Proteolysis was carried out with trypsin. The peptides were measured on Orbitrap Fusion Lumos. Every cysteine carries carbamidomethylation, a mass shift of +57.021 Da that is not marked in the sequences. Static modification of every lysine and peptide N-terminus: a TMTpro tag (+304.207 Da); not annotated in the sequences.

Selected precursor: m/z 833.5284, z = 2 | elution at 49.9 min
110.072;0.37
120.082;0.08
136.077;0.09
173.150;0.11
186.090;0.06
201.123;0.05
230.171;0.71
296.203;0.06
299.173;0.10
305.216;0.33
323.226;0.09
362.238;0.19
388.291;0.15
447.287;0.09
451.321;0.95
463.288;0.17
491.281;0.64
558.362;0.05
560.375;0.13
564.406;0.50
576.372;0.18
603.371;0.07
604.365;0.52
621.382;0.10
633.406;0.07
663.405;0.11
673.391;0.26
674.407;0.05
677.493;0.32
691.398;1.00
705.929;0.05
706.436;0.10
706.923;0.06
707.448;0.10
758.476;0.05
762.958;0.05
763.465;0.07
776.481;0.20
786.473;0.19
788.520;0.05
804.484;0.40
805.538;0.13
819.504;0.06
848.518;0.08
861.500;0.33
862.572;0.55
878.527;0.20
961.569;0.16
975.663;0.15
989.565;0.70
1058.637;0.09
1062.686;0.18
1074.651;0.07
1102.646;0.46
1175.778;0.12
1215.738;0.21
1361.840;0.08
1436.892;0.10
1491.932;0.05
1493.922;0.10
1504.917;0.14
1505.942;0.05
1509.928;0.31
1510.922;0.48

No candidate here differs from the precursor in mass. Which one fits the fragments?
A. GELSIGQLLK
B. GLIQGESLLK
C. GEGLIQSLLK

Answer: A (GELSIGQLLK). For the b and y ions, the match counts are 16 for A, 8 for B and 9 for C.

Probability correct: 0.99
Peak annotations: internal GQ 186.090, internal LS 201.123, internal IGQ 299.173, whole tag 305.216, b1 362.238, y1 451.321, a2 463.288, b2 491.281, y2 564.406, a3 576.372, b3 604.365, a4 663.405, b4-H2O 673.391, y3 677.493, b4 691.398, b5-H2O 786.473, y4-NH3 788.520, b5 804.484, b6 861.500, y5 862.572, a7 961.569, y6 975.663, b7 989.565, y7 1062.686, a8 1074.651, b8 1102.646, y8 1175.778, b9 1215.738